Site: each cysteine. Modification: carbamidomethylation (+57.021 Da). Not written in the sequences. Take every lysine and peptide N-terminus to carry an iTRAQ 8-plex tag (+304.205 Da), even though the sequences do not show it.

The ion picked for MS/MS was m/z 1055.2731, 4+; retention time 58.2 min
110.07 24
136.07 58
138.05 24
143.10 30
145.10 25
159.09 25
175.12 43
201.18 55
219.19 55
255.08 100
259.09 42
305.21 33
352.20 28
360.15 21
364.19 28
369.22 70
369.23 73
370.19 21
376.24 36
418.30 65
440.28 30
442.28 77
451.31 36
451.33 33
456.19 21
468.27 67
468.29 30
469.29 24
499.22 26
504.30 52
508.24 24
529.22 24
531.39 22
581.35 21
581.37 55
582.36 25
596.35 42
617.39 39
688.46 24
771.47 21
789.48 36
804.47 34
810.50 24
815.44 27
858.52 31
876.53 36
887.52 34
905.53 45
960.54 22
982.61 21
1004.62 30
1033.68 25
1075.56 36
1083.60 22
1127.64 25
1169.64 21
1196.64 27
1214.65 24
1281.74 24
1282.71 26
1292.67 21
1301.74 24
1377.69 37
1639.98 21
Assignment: AAGIATSLTDSGQQWDFPNGWAPLQHMLAEGLVK
P(correct): 60%
Measured neutral mass: 4217.063 Da
Assignments:
110.07 24 ?
136.07 58 ?
138.05 24 ?
143.10 30 ?
145.10 25 ?
159.09 25 ?
175.12 43 ?
201.18 55 ?
219.19 55 ?
255.08 100 ?
259.09 42 ?
305.21 33 intact tag
352.20 28 ?
360.15 21 ?
364.19 28 ?
369.22 70 ?
369.23 73 ?
370.19 21 ?
376.24 36 ?
418.30 65 ?
440.28 30 ?
442.28 77 ?
451.31 36 y1
451.33 33 ?
456.19 21 ?
468.27 67 ?
468.29 30 ?
469.29 24 ?
499.22 26 ?
504.30 52 b3
508.24 24 ?
529.22 24 ?
531.39 22 ?
581.35 21 ?
581.37 55 ?
582.36 25 ?
596.35 42 ?
617.39 39 b4
688.46 24 ?
771.47 21 b6-H2O
789.48 36 b6
804.47 34 ?
810.50 24 ?
815.44 27 ?
858.52 31 b7-H2O
876.53 36 ?
887.52 34 ?
905.53 45 ?
960.54 22 ?
982.61 21 ?
1004.62 30 ?
1033.68 25 y7
1075.56 36 ?
1083.60 22 ?
1127.64 25 ?
1169.64 21 ?
1196.64 27 ?
1214.65 24 ?
1281.74 24 ?
1282.71 26 ?
1292.67 21 ?
1301.74 24 y9
1377.69 37 ?
1639.98 21 y12

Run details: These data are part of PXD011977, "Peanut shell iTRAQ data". The biological source of the sample is Arachis hypogaea. Sample conditions: run type: fraction series; material: shell; extract: high-pH reversed-phase peptide fraction; itraq channels: mixed treatment conditions. Enzyme: trypsin. For these measurements the instrument was TripleTOF 5600.